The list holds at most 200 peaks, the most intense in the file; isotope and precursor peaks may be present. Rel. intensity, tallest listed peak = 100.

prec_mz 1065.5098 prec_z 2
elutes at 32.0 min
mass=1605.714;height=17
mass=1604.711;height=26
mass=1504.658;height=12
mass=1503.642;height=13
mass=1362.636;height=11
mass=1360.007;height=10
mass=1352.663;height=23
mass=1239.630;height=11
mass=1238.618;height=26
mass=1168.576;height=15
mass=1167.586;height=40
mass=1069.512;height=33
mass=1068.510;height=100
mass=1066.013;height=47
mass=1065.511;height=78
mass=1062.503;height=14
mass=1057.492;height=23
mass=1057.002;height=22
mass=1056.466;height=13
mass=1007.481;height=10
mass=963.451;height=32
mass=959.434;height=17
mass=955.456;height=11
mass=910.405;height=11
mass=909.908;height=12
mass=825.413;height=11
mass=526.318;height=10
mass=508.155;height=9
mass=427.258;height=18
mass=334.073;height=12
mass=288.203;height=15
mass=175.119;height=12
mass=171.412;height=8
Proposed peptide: LVVDVTC[Trioxidation]NAVNEEHAAELR
Estimated probability: 90%
Elemental formula: C87H144N26O34S
Monoisotopic mass: 2129.0059 Da
Matched intensity: 83%
Cleavages seen: 12 of 18
From protein: NAD-dependent malic enzyme (FEAC_08740, A0A0D8FVY8)
Protein positions: 49-67
Taxon: Ferrimicrobium acidiphilum
Neutral mass: 2129.005 Da
Order not shown by the fragments: L1-V2, N11-E12, E13-E17
Peak assignments: 1068.51 (y9); 1065.51 (parent(2+)); 1066.01 (parent(2+) iso1); 1167.59 (y10); 1069.51 (y9 iso1); 963.45 (b9); 1238.62 (y11); 1604.71 (y14); 1352.66 (y12); 1057.00 (parent-NH3(2+)); 427.26 (b4); 959.43 (y17(2+)); 1605.71 (y14 iso1); 288.20 (y2); 1062.50 (b10); 1503.64 (y13); 1504.66 (y13 iso1); 909.91 (y16(2+)); 175.12 (y1); 825.41 (y7); 1239.63 (y11 iso1); 910.41 (y16(2+) iso1); 526.32 (b5)

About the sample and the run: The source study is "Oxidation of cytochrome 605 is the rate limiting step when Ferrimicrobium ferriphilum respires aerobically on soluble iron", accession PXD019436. The origin of the sample is Ferrimicrobium acidiphilum DSM 19497. Experimental condition: strain: DSM 19497; material: cells. The proteins had been digested by trypsin. Fragmentation by HCD; spectra measured on Orbitrap Fusion.